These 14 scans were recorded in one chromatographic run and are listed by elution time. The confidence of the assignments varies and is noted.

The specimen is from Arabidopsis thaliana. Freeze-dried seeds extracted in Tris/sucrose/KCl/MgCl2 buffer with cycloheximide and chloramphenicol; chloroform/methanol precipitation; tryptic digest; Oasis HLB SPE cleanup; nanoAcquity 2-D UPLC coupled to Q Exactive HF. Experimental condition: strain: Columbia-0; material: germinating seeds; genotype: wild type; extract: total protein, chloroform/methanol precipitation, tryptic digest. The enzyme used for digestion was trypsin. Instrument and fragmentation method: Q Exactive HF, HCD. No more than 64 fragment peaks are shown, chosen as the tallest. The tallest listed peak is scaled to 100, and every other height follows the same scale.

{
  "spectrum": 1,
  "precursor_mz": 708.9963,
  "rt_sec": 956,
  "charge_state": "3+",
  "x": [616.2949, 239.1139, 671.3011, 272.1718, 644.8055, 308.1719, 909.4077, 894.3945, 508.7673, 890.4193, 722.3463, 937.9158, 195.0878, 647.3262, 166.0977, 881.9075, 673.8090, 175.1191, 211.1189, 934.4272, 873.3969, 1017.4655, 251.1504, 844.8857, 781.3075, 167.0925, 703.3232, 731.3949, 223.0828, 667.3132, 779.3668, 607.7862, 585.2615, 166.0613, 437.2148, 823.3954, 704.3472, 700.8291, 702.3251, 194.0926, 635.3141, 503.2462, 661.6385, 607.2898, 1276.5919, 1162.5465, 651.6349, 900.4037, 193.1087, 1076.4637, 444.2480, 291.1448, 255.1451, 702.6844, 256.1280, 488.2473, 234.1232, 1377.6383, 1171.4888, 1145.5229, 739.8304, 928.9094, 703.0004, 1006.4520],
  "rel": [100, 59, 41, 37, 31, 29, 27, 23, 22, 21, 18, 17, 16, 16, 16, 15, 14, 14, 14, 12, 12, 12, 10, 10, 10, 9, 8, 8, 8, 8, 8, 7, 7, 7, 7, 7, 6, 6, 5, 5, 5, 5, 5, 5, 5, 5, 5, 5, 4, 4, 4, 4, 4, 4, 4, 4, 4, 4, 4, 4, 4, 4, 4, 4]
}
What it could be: {"IH[Carbamidomethyl]ENIDDPERSDHFSTR": "fair"}
Observed mass: 2123.967 Da
Labelled peaks: 175.12 [y1] | 308.17 [b2] | 437.21 [b3] | 503.25 [y8(2+)] | 585.26 [int. PERSD] | 607.29 [y10-18(2+)] | 607.79 [y10-17(2+)] | 616.29 [y10(2+)] | 647.33 [y5] | 671.30 [y16(3+)] | 673.81 [y11(2+)] | 703.32 [prec-17(3+)] | 739.83 [b12(2+)] | 779.37 [b6] | 844.89 [y14(2+)] | 894.39 [b7] | 900.40 [y15-18(2+)] | 909.41 [y15(2+)] | 1006.45 [y16(2+)] | 1276.59 [b10]

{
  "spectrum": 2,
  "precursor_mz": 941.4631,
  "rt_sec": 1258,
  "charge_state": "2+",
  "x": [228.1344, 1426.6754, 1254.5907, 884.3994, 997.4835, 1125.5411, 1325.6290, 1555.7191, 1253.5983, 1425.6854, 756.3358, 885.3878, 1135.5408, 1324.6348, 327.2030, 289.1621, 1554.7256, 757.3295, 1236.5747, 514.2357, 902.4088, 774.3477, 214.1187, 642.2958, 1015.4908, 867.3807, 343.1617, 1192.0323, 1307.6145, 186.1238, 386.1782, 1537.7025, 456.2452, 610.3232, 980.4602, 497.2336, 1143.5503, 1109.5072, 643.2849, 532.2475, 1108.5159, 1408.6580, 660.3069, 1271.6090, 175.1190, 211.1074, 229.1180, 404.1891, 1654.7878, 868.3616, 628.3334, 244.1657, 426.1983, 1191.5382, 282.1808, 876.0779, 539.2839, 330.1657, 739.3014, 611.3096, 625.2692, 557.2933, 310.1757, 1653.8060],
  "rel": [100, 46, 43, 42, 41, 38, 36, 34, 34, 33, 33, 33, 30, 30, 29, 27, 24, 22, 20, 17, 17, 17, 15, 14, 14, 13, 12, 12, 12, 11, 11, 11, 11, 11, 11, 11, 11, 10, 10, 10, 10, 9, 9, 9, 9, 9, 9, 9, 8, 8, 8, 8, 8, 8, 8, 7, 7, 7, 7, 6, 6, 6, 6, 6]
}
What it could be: {"INVETAQQ[Ammonia-loss]LQNQQDNR": "tentative", "INVETAQ[Ammonia-loss]QLQNQQDNR": "speculative"}
Observed mass: 1880.912 Da
Labelled peaks for the leading candidate: 175.12 [y1] | 186.12 [int. NV-28] | 211.11 [b2-17] | 214.12 [int. NV] | 228.13 [b2] | 229.12 [int. VE] | 289.16 [y2] | 310.18 [b3-17] | 327.20 [b3] | 330.17 [int. VET] | 343.16 [int. NVE] | 386.18 [y3-18] | 404.19 [y3] | 456.25 [b4] | 514.24 [y4-18] | 532.25 [y4] | 539.28 [b5-18] | 557.29 [b5] | 610.32 [b6-18] | 611.31 [b6-17] | 628.33 [b6] | 642.30 [y5-18] | 643.28 [y5-17] | 660.31 [y5] | 756.34 [y6-18] | 757.33 [y6-17] | 774.35 [y6] | 884.40 [y7-18] | 885.39 [y7-17] | 902.41 [y7] | 997.48 [y8-18] | 1015.49 [y8] | 1108.52 [y9-18] | 1109.51 [y9-17] | 1236.57 [y10-18] | 1254.59 [y10] | 1307.61 [y11-18] | 1325.63 [y11] | 1408.66 [y12-18] | 1426.68 [y12] | 1537.70 [y13-18] | 1555.72 [y13] | 1654.79 [y14]

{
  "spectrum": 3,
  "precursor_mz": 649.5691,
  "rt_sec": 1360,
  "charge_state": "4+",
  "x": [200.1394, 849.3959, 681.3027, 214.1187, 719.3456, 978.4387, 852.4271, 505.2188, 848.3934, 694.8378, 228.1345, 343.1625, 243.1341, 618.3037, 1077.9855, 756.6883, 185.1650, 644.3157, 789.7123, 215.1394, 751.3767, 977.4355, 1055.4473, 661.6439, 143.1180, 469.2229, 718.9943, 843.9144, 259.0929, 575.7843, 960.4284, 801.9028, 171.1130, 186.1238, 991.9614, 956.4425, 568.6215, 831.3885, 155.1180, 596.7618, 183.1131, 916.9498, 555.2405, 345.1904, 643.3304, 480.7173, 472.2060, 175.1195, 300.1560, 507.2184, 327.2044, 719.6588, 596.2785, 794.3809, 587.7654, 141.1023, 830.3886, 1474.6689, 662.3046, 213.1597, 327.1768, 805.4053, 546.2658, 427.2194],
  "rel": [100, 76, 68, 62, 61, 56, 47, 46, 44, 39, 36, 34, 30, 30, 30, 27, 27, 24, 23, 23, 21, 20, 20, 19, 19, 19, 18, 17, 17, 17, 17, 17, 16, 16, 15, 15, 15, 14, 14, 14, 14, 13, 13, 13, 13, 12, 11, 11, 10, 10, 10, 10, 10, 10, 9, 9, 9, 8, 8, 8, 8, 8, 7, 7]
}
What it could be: {"NIVIGDAPVRTHEHGTTDPDYMR at M+1": "good"}
Observed mass: 2594.247 Da (M+1 peak); Residues the ladder does not order: N1-I2, G5-D6, P8-E13, G15-D18, P19-D20, Y21-M22
Labelled peaks: 175.12 [y1] | 200.14 [a2] | 228.13 [b2] | 327.20 [b3] | 469.22 [y3] | 505.22 [int. THEH] | 596.76 [y10(2+)] | 661.64 [y17(3+)] | 681.30 [y5] | 718.99 [y19(3+)] | 756.69 [y20(3+)] | 789.71 [y21(3+)] | 956.44 [y16(2+)] | 991.96 [y17(2+)] | 1055.45 [y9] | 1077.99 [y19(2+)]

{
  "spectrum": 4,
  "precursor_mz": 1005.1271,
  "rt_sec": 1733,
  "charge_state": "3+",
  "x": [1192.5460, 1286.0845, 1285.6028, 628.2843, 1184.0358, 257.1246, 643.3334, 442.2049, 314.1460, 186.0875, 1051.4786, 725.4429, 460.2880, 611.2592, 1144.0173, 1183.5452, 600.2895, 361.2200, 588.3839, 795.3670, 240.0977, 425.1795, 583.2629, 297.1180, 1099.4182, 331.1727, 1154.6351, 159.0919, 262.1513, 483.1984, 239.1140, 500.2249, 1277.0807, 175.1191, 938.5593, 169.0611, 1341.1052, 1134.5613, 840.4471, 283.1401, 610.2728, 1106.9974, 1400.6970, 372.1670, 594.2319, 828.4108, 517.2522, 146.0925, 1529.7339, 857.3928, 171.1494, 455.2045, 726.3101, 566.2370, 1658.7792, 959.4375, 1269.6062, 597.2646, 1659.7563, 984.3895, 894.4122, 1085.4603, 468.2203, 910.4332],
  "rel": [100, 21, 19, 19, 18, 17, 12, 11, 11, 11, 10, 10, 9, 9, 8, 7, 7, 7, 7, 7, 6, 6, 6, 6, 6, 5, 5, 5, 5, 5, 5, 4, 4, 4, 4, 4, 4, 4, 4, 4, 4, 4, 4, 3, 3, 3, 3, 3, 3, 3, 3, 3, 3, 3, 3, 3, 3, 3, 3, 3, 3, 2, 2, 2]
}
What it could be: {"GQQQWPGQGQEEEEDMSENVHKVVSR at M+2": "firm"}
Observed mass: 3012.359 Da (M+2 peak); Residues the ladder does not order: G1-Q2, G7-Q8, G9-E11, S17-E18, N19-V20
Labelled peaks: 159.09 [imm W] | 169.06 [b2-17] | 175.12 [y1] | 186.09 [b2] | 257.12 [int. QQ] | 262.15 [y2] | 283.14 [int. PGQ] | 297.12 [b3-17] | 314.15 [b3] | 361.22 [y3] | 425.18 [b4-17] | 442.20 [b4] | 460.29 [y4] | 468.22 [int. PGQGQ] | 588.38 [y5] | 597.26 [int. PGQGQE] | 600.29 [a5] | 610.27 [b5-18] | 611.26 [b5-17] | 628.28 [b5] | 643.33 [y11(2+)] | 725.44 [y6] | 894.41 [y15(2+)] | 938.56 [y8] | 1051.48 [y18(2+)] | 1107.00 [y19-17(2+)] | 1144.02 [y20(2+)] | 1154.64 [y10] | 1183.55 [y21-18(2+)] | 1184.04 [y21-17(2+)] | 1192.55 [y21(2+)] | 1277.08 [y22-17(2+)] | 1341.11 [y23-17(2+)] | 1400.70 [y12] | 1529.73 [y13] | 1658.78 [y14]

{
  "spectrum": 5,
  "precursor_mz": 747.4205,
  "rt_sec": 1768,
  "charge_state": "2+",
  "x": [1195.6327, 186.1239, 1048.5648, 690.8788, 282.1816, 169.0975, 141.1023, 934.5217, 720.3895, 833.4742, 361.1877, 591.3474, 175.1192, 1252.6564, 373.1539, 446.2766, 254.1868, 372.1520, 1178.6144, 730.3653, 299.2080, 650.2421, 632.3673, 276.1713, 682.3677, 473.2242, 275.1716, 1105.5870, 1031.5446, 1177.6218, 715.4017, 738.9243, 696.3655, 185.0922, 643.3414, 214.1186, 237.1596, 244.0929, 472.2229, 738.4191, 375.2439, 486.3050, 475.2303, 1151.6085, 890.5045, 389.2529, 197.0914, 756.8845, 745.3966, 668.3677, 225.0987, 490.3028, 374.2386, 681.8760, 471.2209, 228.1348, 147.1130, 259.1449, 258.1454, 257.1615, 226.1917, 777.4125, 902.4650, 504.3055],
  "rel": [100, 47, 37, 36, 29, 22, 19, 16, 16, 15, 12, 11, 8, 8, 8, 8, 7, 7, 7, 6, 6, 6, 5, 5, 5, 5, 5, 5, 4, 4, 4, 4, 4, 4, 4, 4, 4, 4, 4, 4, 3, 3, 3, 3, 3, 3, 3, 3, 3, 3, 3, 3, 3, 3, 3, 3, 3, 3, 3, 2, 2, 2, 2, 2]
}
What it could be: {"IK[Carbamidomethyl]FNTLETTLTR": "fair"}
Observed mass: 1492.826 Da
Labelled peaks: 175.12 [y1] | 282.18 [b2-17] | 299.21 [b2] | 389.25 [y3] | 446.28 [b3] | 490.30 [y4] | 591.35 [y5] | 681.88 [y11-18(2+)] | 682.37 [y11-17(2+)] | 690.88 [y11(2+)] | 720.39 [y6] | 738.42 [prec-18(2+)] | 738.92 [prec-18(2+)+i] | 833.47 [y7] | 934.52 [y8] | 1031.54 [y9-17] | 1048.56 [y9] | 1105.59 [b9] | 1177.62 [y10-18] | 1178.61 [y10-17] | 1195.63 [y10]

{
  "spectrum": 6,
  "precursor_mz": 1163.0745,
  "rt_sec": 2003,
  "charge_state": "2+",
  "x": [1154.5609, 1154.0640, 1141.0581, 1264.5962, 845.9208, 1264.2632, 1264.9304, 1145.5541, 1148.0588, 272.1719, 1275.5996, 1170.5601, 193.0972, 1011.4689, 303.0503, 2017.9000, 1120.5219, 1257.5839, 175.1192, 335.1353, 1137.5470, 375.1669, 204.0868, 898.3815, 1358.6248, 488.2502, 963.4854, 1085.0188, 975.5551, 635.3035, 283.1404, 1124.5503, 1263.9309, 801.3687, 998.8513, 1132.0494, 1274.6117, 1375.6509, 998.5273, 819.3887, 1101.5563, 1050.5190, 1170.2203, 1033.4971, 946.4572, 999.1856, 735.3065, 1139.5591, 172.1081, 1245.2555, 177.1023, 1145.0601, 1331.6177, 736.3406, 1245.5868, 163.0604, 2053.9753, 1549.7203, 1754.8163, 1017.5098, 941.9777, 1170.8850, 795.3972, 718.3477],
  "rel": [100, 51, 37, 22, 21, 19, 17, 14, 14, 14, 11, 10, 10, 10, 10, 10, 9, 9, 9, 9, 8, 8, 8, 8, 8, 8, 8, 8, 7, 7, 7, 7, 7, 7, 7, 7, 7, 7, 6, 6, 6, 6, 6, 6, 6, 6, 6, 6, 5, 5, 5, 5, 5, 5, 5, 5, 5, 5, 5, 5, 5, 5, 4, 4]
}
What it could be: {"[Carbamidomethyl]-FSTIETTLTHSSPMSYGRPR": "fair"}
Observed mass: 2324.134 Da
Labelled peaks: 175.12 [y1] | 177.10 [a1] | 272.17 [y2] | 375.17 [b3-18] | 488.25 [b4-18] | 635.30 [b5] | 718.35 [b6-18] | 795.40 [y14(2+)] | 819.39 [b7-18] | 845.92 [y15(2+)] | 946.46 [y8-17] | 963.49 [y8] | 1017.51 [y18(2+)] | 1033.50 [y9-17] | 1050.52 [y9] | 1120.52 [y10-17] | 1137.55 [y10] | 1154.06 [prec-18(2+)] | 1154.56 [prec-17(2+)] | 1257.58 [y11-17] | 1274.61 [y11] | 1358.62 [y12-17] | 1375.65 [y12] | 2053.98 [b18]

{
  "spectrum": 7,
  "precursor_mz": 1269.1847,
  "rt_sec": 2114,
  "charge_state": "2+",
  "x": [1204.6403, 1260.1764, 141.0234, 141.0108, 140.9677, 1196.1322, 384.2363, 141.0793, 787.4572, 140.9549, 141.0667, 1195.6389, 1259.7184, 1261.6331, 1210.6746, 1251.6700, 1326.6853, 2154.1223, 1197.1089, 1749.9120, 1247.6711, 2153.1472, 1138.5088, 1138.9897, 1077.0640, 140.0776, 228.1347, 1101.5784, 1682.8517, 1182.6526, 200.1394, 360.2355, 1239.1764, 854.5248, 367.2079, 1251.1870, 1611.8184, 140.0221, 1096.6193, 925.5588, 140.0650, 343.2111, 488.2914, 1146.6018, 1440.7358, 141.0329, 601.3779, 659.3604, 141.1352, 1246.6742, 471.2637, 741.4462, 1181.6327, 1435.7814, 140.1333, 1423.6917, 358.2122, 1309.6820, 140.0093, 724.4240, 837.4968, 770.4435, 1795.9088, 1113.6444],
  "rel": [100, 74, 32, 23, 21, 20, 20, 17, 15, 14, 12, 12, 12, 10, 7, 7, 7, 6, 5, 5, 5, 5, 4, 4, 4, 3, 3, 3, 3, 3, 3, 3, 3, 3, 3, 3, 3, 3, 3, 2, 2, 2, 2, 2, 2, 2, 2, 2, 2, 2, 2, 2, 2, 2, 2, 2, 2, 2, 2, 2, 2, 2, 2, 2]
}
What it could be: {"NLRPFLIAGNNPQGQEWLQGRK at M+1": "firm"}
Protein match: 12S seed storage protein CRB (CRB, P15456); Species: Arabidopsis thaliana; Observed mass: 2536.355 Da (M+1 peak); Residues the ladder does not order: N1-L2, P4-L6, G9-N10, P12-Q13, G14-E16, G20-R21
Labelled peaks: 200.14 [a2] | 228.13 [b2] | 343.21 [y3-17] | 358.21 [int. PFL] | 360.24 [y3] | 367.21 [b3-17] | 384.24 [b3] | 471.26 [y4-17] | 488.29 [y4] | 601.38 [y5] | 724.42 [b6-17] | 741.45 [b6] | 770.44 [y6-17] | 787.46 [y6] | 837.50 [b7-17] | 854.52 [b7] | 925.56 [b8] | 1077.06 [y19(2+)] | 1096.62 [b10] | 1101.58 [y9] | 1146.60 [y20-17(2+)] | 1195.64 [b21(2+)] | 1196.13 [b21(2+)+i] | 1210.67 [b11] | 1260.18 [prec-17(2+)] | 1309.68 [y11-17] | 1326.69 [y11] | 1423.69 [y12-17] | 1435.78 [b13] | 1440.74 [y12] | 1611.82 [y14] | 1682.85 [y15] | 1749.91 [b16] | 1795.91 [y16] | 2153.15 [y19]

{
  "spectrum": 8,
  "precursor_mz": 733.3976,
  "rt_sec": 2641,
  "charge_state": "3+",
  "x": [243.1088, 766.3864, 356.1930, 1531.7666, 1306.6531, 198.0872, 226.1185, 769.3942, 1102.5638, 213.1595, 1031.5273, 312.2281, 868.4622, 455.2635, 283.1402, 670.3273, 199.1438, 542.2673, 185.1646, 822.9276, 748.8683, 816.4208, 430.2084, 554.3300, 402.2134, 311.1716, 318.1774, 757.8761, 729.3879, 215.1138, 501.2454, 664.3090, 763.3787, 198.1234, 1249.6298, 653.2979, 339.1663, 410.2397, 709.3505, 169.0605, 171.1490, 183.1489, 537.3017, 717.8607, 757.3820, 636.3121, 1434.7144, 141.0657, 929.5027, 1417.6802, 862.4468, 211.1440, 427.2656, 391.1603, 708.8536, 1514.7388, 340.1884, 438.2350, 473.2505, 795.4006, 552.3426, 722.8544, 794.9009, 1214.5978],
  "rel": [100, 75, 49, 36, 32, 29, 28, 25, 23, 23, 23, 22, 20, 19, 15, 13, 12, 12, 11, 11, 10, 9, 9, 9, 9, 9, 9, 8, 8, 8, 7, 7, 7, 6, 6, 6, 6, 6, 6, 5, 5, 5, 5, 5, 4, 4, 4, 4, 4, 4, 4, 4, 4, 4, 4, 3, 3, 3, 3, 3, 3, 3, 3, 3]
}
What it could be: {"[Carbamidomethyl]-GQLVVIPQGFAYVVQSHGNK": "fair"}
Observed mass: 2197.171 Da
Labelled peaks: 171.15 [int. VV-28] | 183.15 [int. IP-28] | 185.16 [int. LV-28] | 198.12 [int. PQ-28] | 199.14 [int. VV] | 211.14 [int. IP] | 213.16 [int. LV] | 215.11 [a2] | 226.12 [int. PQ] | 243.11 [b2] | 283.14 [int. PQG] | 312.23 [int. LVV] | 318.18 [y3] | 339.17 [b3-17] | 356.19 [b3] | 427.27 [a4] | 430.21 [int. PQGF] | 438.24 [b4-17] | 455.26 [b4] | 501.25 [int. PQGFA] | 537.30 [b5-17] | 542.27 [y5] | 554.33 [b5] | 653.30 [y6-17] | 664.31 [int. PQGFAY] | 670.33 [y6] | 708.85 [y13-18(2+)] | 709.35 [y13-17(2+)] | 717.86 [y13(2+)] | 757.38 [y14-18(2+)] | 757.88 [y14-17(2+)] | 766.39 [y14(2+)] | 769.39 [y7] | 822.93 [y15(2+)] | 868.46 [y8] | 1031.53 [y9] | 1102.56 [y10] | 1249.63 [y11] | 1306.65 [y12] | 1417.68 [y13-17] | 1434.71 [y13] | 1514.74 [y14-17] | 1531.77 [y14]

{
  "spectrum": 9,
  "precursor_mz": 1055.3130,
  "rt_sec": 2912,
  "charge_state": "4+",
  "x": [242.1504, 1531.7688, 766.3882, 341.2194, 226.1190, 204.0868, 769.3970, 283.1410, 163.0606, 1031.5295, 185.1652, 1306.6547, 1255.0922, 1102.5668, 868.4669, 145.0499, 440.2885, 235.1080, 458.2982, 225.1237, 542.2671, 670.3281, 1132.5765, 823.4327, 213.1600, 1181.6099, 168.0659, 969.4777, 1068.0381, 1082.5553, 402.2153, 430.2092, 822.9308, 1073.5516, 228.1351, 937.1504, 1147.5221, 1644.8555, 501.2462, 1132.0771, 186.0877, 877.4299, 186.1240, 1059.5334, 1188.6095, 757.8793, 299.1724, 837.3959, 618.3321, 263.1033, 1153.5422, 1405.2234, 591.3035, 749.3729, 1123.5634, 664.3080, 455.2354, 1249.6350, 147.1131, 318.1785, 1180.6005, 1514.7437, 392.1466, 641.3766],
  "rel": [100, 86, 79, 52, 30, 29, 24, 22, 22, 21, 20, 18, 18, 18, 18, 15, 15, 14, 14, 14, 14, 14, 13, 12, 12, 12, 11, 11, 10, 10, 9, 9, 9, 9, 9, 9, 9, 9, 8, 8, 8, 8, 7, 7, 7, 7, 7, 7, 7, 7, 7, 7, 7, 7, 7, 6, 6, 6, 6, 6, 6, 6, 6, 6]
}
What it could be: none found
Observed mass: 4217.223 Da

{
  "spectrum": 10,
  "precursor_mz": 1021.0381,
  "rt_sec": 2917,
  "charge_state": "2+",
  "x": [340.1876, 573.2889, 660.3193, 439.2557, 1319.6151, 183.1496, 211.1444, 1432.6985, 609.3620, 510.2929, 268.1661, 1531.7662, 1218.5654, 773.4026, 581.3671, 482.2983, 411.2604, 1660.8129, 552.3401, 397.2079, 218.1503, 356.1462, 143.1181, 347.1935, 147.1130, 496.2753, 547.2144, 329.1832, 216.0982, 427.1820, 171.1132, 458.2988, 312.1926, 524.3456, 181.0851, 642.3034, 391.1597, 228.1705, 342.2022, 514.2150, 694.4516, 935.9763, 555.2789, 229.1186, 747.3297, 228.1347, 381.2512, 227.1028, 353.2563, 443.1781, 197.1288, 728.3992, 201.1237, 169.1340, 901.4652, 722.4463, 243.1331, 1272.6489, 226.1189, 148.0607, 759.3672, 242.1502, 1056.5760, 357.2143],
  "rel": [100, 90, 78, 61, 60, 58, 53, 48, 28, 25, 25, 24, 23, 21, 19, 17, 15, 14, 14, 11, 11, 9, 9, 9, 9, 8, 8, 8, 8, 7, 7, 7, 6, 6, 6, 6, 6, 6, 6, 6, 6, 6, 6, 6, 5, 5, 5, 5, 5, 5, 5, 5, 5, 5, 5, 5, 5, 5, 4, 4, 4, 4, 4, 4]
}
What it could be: {"GLPLEVITN[Ammonia-loss]GYQISPEEAK": "fair"}
Observed mass: 2040.062 Da
Labelled peaks: 143.12 [a2] | 147.11 [y1] | 171.11 [b2] | 183.15 [int. LP-28] | 201.12 [y2-17] | 211.14 [int. LP] | 218.15 [y2] | 227.10 [int. PE] | 229.12 [int. EV] | 242.15 [int. QI] | 243.13 [int. LE] | 268.17 [b3] | 329.18 [y3-18] | 340.19 [int. PLE] | 342.20 [int. LEV] | 347.19 [y3] | 353.26 [a4] | 356.15 [int. PEE] | 381.25 [b4] | 427.18 [int. PEEA] | 439.26 [int. PLEV] | 443.18 [int. SPEE] | 482.30 [a5] | 510.29 [b5] | 552.34 [int. PLEVI] | 555.28 [y5-18] | 573.29 [y5] | 581.37 [a6] | 609.36 [b6] | 660.32 [y6] | 694.45 [a7] | 722.45 [b7] | 773.40 [y7] | 901.47 [y8] | 935.98 [y17(2+)] | 1218.57 [y11] | 1319.62 [y12] | 1432.70 [y13] | 1531.77 [y14] | 1660.81 [y15]

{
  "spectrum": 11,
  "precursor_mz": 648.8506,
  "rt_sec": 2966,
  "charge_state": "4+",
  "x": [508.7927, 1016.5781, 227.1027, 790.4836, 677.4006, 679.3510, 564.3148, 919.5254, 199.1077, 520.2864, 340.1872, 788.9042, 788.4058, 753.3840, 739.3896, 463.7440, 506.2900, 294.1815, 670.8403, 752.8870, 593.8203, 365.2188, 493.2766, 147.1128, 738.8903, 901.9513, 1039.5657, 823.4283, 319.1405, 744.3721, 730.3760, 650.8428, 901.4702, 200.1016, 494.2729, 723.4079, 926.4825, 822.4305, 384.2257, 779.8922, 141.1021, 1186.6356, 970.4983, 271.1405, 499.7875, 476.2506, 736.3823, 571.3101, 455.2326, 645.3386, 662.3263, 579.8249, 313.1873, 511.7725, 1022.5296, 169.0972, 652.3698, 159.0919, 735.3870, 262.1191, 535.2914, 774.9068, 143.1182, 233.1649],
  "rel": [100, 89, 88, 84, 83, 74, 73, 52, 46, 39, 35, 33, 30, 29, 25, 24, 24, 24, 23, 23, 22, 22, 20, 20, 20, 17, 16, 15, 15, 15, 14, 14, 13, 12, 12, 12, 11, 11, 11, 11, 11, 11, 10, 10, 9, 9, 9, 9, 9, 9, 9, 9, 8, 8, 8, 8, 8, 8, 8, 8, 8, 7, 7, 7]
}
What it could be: {"K[Carboxymethyl]QQKQNNIFNGFAPEILAQAFK": "tentative", "KQQK[Carboxymethyl]QNNIFNGFAPEILAQAFK": "speculative"}
Observed mass: 2591.373 Da
Labelled peaks for the leading candidate: 141.10 [int. AP-28] | 147.11 [y1] | 169.10 [int. AP] | 199.11 [int. PE-28] | 200.10 [int. AQ] | 227.10 [int. PE] | 262.12 [int. FN] | 271.14 [int. AQA] | 294.18 [y2] | 313.19 [int. LAQ] | 319.14 [int. FNG] | 340.19 [int. PEI] | 365.22 [y3] | 384.23 [int. LAQA] | 455.23 [b7-18(2+)] | 476.25 [y4-17] | 493.28 [y4] | 499.79 [y9-18(2+)] | 508.79 [y9(2+)] | 511.77 [b8-18(2+)] | 564.31 [y5] | 652.37 [int. PEILAQ] | 670.84 [b11-18(2+)] | 677.40 [y6] | 744.37 [b12-18(2+)] | 753.38 [b12(2+)] | 779.89 [b13-18(2+)] | 788.90 [b13(2+)] | 790.48 [y7] | 901.95 [b15(2+)] | 919.53 [y8] | 1016.58 [y9] | 1022.53 [b8-18]

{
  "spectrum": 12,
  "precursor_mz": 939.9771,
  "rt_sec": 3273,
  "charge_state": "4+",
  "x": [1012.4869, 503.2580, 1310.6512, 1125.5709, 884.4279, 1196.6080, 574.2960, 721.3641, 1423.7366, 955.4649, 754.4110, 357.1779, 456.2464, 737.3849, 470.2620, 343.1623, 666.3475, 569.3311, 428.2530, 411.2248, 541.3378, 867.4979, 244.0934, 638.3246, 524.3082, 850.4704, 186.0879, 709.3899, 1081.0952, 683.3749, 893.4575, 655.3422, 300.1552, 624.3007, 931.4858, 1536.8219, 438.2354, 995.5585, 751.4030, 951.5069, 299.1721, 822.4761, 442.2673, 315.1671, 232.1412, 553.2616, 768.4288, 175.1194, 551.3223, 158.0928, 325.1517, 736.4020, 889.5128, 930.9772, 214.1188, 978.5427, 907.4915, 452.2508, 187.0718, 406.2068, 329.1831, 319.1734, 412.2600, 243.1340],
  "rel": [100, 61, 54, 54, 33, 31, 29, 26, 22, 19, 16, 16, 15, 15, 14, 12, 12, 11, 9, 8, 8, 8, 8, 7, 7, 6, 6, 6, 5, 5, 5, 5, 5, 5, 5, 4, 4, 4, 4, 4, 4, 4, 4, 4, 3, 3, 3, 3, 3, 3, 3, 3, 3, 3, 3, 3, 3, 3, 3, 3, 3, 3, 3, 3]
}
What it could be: no peptide assigned
Observed mass: 3755.879 Da

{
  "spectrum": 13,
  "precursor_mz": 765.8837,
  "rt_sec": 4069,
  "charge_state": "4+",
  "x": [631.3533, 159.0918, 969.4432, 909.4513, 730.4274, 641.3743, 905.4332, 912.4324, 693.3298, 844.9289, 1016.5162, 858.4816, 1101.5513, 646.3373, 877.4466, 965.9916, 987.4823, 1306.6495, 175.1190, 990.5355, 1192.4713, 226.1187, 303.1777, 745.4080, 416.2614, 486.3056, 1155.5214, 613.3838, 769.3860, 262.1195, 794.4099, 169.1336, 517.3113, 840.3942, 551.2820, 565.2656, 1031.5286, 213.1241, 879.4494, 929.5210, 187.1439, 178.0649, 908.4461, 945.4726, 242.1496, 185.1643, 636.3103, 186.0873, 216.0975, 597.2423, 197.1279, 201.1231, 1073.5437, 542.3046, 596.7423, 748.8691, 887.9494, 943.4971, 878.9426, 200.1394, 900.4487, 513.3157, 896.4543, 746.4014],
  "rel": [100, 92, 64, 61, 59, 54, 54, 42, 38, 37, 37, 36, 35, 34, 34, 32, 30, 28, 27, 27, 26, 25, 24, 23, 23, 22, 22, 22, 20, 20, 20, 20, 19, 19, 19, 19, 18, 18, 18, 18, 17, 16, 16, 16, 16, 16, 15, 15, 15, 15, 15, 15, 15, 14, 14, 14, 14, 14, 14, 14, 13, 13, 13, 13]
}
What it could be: none found
Observed mass: 3059.506 Da

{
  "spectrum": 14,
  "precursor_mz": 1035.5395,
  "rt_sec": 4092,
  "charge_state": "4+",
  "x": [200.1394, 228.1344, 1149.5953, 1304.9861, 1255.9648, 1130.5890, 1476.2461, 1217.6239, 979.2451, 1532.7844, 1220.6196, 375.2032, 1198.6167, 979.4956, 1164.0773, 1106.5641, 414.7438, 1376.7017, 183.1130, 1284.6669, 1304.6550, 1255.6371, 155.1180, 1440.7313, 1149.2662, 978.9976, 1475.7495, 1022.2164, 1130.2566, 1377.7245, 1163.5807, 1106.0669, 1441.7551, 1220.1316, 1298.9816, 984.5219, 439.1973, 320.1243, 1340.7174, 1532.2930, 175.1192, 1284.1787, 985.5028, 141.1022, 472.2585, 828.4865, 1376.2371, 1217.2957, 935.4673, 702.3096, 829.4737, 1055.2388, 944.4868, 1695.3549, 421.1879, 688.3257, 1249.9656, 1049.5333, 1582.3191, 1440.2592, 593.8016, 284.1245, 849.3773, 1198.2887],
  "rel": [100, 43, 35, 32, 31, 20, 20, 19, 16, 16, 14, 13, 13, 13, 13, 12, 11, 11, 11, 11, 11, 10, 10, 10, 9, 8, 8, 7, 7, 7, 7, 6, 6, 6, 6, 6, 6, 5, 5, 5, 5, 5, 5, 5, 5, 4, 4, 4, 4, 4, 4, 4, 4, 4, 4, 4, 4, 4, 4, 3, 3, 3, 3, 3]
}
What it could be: {"NIFN[Deamidated]GFGPEVIAQALKIDLQTAQQLQNQDDNRGNIVR": "fair", "NIFNGFGPEVIAQALKIDLQTAQQLQNQDDNRGNIVR at M+1": "speculative"}
Observed mass: 4138.129 Da
Labelled peaks for the leading candidate: 175.12 [y1] | 200.14 [a2] | 228.13 [b2] | 284.12 [int. GPE] | 320.12 [int. FN[Deamidated]G] | 375.20 [b3] | 414.74 [y7(2+)] | 472.26 [y8(2+)] | 593.80 [y10(2+)] | 828.49 [y7] | 985.50 [y17(2+)] | 1049.53 [y18(2+)] | 1106.07 [y19(2+)] | 1106.56 [y19(2+)+i] | 1130.26 [y30(3+)] | 1130.59 [y30(3+)+i] | 1149.27 [y31(3+)] | 1163.58 [y20(2+)] | 1164.08 [y20(2+)+i] | 1198.29 [y32(3+)] | 1198.62 [y32(3+)+i] | 1217.30 [y33(3+)] | 1220.13 [y21(2+)] | 1255.64 [y34(3+)] | 1255.96 [y34(3+)+i] | 1284.18 [y22(2+)] | 1304.66 [y35(3+)] | 1304.99 [y35(3+)+i] | 1340.72 [y23(2+)] | 1376.24 [y24(2+)] | 1440.26 [y25(2+)] | 1475.75 [y26(2+)] | 1476.25 [y26(2+)+i] | 1532.29 [y27(2+)] | 1532.78 [b28-17(2+)]